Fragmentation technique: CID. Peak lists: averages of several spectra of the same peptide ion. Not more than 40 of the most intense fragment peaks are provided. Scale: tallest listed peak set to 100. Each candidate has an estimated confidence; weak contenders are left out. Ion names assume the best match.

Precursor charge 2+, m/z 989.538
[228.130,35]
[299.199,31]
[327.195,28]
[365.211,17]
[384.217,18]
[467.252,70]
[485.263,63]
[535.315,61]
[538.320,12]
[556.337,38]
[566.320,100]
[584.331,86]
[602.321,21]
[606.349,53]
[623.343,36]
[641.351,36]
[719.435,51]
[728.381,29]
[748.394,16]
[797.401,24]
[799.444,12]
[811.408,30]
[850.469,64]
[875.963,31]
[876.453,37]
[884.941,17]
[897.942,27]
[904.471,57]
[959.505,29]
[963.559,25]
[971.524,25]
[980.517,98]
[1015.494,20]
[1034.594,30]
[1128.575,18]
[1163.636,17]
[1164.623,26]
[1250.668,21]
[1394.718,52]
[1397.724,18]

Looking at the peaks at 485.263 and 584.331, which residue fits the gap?
The spacing of 99.068 matches valine (V), whose residue mass is 99.068.

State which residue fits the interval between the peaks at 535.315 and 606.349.
That is a gap of 71.034, so it matches alanine (A) (residue mass 71.037).

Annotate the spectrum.
365.21,y3 +AFK
535.32,y5 +GL
606.35,y6 +A
719.44,y7 +L
850.47,y8 +M
963.56,y9 +I
1034.59,y10 +A
1163.64,y11 +E
1250.67,y12 +S
1394.72,y14 +GS
875.96,y18 2+
904.47,y19 2+ +G
228.13,b3 +AVG
327.20,b4 +V
384.22,b5 +G
485.26,b6 +T
584.33,b7 +V
641.35,b8 +G
728.38,b9 +S
1015.49,b12 +SEA
1128.58,b13 +I
467.25,b6-H2O
566.32,b7-H2O
623.34,b8-H2O
797.40,b10-H2O
299.20,a4
556.34,a7
980.52,prec-H2O 2+
876.45,y18 2+ 13C

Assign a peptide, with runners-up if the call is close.
1) AVGVGTVGSSEAIMLAGLAFK (prob. 99%)

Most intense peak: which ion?
m/z 566.320 is identified as b7-H2O, representing the first 7 residues (AVGVGTV), charge 1+ after loss of water.

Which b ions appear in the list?
b3, b4, b5, b6, b7, b8, b9, b12 and b13.

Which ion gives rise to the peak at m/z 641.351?
The identity of the m/z 641.351 peak is b8: the first 8 residues (AVGVGTVG), charge 1+.

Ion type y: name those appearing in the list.
y3, y5, y6, y7, y8, y9, y10, y11, y12, y14, y18 and y19.